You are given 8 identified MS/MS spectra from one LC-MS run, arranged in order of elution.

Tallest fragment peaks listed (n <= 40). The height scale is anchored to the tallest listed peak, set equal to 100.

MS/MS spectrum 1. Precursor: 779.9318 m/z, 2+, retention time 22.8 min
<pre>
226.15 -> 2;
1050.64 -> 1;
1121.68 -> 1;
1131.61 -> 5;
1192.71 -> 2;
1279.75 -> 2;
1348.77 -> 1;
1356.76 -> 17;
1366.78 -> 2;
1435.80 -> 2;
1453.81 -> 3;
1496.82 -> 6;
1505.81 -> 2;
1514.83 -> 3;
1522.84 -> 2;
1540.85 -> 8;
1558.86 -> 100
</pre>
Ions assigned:
precursor 1558.86
y14 1356.76
y12 1131.61
b15 1453.81
b14 1366.78
b12 1192.71
b13 1279.75
b15-H2O 1435.80
b14-H2O 1348.77
b11 1121.68
b10 1050.64
Peptide call: TTPKPKRAAVAASSSS
Probability correct: 0.99
Chemical formula: C65H115N21O23
Intensity explained: 86%
Bonds covered: 8 of 15
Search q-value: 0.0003
Neutral mass: 1557.849 Da

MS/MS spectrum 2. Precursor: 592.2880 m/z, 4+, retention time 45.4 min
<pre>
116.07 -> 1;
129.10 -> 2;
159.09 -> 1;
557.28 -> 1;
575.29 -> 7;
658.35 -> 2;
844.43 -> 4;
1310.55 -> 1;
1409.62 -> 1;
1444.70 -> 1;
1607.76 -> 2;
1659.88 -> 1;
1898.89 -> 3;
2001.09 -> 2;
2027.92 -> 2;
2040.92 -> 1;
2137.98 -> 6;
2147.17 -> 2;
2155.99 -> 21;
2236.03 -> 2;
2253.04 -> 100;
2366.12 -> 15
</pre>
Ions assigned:
y18 2253.04
y17 2155.99
precursor 2366.12
y17-H2O 2137.98
y6 844.43
y14 1898.89
y5 658.35
y15 2027.92
y12 1607.76
imm(W) 159.09
y11 1444.70
y1 116.07
Peptide call: LPGAEYQYKEDEVWEERKP
Probability correct: 0.99
Chemical formula: C107H156N26O35
Intensity explained: 89%
Bonds covered: 9 of 18
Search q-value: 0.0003
Neutral mass: 2365.123 Da

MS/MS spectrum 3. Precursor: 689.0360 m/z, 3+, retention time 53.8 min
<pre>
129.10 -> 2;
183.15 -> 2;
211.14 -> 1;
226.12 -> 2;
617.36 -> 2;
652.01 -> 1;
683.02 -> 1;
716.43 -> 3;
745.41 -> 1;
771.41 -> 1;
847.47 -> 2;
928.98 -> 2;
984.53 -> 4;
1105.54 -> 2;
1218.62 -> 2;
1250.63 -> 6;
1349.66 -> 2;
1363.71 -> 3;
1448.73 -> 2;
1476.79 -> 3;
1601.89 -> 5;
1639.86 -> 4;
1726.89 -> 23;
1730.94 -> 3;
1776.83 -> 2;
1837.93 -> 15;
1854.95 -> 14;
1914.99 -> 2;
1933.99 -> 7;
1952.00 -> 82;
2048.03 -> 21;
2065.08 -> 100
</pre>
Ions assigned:
precursor 2065.08
y16 1952.00
y14 1726.89
y15-NH3 1837.93
y15 1854.95
b16 1933.99
y10 1250.63
y8 984.53
y13 1639.86
y6 716.43
y11 1363.71
y12 1476.79
b12 1448.73
y5 617.36
b10 1218.62
b11 1349.66
y7 847.47
internal-PQ 226.12
a2 183.15
precursor-H2O^3+ 683.02
b2 211.14
Peptide call: LPQSYLIHEHMVITDRI
Probability correct: 0.99
Chemical formula: C93H149N25O26S
Intensity explained: 87%
Bonds covered: 12 of 16
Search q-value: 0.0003
Neutral mass: 2064.086 Da

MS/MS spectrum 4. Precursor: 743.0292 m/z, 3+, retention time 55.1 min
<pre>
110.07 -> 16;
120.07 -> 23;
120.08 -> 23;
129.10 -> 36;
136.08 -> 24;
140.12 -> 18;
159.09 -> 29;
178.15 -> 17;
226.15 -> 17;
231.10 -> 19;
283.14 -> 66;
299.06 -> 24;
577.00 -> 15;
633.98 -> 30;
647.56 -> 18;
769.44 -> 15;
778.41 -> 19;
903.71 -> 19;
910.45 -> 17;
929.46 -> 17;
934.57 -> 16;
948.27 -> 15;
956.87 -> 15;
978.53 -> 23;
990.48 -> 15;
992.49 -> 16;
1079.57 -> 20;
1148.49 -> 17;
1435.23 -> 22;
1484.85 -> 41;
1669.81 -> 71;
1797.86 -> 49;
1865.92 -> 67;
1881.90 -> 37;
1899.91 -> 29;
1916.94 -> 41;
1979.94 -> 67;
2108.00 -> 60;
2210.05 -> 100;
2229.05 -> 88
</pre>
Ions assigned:
b16 1979.94
a2 283.14
b17 2108.00
y16 1916.94
imm(W) 159.09
y16-NH3 1899.91
imm(Y) 136.08
imm(F) 120.08
y1 120.07
b8 978.53
b9 1079.57
y2-NH3 231.10
b6 778.41
y9 1148.49
y15^2+ 910.45
b16^2+ 990.48
Peptide call: FYPKEISLTWQREGEDQT
Probability correct: 0.90
Chemical formula: C100H147N25O33
Intensity explained: 39%
Bonds covered: 7 of 17
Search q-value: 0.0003
Neutral mass: 2226.066 Da

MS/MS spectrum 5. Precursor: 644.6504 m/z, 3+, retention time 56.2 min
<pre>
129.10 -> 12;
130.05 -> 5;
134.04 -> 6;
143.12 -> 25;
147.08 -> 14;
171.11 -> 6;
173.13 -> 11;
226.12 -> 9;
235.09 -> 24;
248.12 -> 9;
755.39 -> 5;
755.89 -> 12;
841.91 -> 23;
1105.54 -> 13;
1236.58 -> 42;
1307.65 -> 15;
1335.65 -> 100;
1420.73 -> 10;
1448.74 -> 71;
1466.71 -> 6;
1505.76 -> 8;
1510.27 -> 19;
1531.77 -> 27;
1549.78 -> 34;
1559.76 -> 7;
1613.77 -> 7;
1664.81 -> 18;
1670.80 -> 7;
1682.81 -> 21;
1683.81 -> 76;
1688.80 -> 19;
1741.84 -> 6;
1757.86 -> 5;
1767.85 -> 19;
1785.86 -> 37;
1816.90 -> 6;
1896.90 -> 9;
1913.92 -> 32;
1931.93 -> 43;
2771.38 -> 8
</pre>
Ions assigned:
precursor 1931.93
b15 1785.86
b15-H2O 1767.85
y14 1688.80
y1 147.08
b2-H2O 226.12
y2 248.12
b13 1613.77
y13 1559.76
y14-H2O 1670.80
b12 1466.71
y15 1816.90
a15 1757.86
y1-NH3 130.05
Peptide call: DKEDFTMMKRAIFATQ
Probability correct: 0.90
Chemical formula: C84H134N22O26S2
Intensity explained: 23%
Bonds covered: 7 of 15
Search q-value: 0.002
Neutral mass: 1930.929 Da

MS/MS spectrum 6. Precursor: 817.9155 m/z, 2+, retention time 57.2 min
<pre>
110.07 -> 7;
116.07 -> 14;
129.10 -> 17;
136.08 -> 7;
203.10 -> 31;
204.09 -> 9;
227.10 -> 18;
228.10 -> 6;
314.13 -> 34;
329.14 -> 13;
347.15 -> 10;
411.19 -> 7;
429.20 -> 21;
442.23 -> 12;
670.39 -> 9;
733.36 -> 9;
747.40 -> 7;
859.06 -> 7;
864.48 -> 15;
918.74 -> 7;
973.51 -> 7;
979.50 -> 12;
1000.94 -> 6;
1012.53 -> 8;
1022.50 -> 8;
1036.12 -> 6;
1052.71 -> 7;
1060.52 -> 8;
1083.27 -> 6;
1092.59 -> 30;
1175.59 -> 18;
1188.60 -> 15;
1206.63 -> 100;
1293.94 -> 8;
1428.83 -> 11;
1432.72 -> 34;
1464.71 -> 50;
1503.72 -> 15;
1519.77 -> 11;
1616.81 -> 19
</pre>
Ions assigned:
b11 1206.63
y3-H2O 314.13
b13 1432.72
y2 203.10
b10 1092.59
y4 429.20
y10 1175.59
internal-PE 227.10
b8 864.48
y1 116.07
b4-H2O 329.14
b9 979.50
b5-H2O 442.23
b14 1519.77
b4 347.15
y9 1012.53
imm(Y) 136.08
y4-H2O 411.19
b3-H2O 228.10
Peptide call: SSATIYKIDINPESP
Probability correct: 0.99
Chemical formula: C72H115N17O26
Intensity explained: 63%
Bonds covered: 9 of 14
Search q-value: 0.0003
Neutral mass: 1633.816 Da

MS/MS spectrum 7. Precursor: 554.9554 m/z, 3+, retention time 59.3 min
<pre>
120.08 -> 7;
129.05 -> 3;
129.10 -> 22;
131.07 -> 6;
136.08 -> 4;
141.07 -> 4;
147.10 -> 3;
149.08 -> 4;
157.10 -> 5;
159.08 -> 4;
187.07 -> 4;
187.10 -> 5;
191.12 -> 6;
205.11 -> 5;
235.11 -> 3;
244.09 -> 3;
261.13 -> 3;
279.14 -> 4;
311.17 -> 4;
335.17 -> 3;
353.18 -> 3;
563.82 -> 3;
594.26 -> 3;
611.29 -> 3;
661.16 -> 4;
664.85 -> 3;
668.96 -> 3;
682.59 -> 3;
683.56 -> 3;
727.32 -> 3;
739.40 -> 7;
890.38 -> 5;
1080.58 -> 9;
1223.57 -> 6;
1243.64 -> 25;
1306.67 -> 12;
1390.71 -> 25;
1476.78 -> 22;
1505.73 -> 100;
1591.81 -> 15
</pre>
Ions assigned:
y13 1476.78
y14 1591.81
y11 1306.67
imm(F) 120.08
b2 187.07
a2 159.08
b3 244.09
Peptide call: ADGLWDLKVKENFAG
Probability correct: 0.90
Chemical formula: C76H115N19O23
Intensity explained: 18%
Bonds covered: 4 of 14
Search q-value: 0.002
Neutral mass: 1661.844 Da

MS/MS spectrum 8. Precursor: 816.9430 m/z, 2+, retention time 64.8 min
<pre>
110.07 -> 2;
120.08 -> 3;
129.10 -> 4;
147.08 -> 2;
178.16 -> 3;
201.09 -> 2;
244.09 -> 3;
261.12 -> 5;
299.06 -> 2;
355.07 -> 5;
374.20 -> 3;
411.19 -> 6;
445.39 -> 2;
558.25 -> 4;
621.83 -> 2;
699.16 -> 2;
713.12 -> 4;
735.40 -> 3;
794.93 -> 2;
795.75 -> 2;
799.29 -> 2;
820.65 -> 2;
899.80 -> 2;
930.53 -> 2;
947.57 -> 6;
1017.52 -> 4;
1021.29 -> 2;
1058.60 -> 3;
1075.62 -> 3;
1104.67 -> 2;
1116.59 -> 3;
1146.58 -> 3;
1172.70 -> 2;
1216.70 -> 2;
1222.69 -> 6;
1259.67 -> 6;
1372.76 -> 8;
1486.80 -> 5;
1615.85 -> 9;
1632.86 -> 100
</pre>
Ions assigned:
precursor 1632.86
b12 1372.76
b4 411.19
y10 1222.69
y8 947.57
b11 1259.67
b13 1486.80
y2 261.12
b5 558.25
y2-NH3 244.09
y9 1075.62
imm(F) 120.08
y9-NH3 1058.60
y3 374.20
b13-NH3^2+ 735.40
b10 1146.58
y1 147.08
y8-NH3 930.53
b11-NH3^2+ 621.83
Peptide call: [Gln->pyro-Glu]-QVAEFQGKFKILNQ
Probability correct: 0.99
Chemical formula: C76H117N19O21
Intensity explained: 74%
Bonds covered: 7 of 13
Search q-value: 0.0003
Neutral mass: 1631.871 Da

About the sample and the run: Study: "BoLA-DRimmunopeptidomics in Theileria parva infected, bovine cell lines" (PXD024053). Taxonomy: Bos taurus. No digest: the peptides were measured without adding a protease.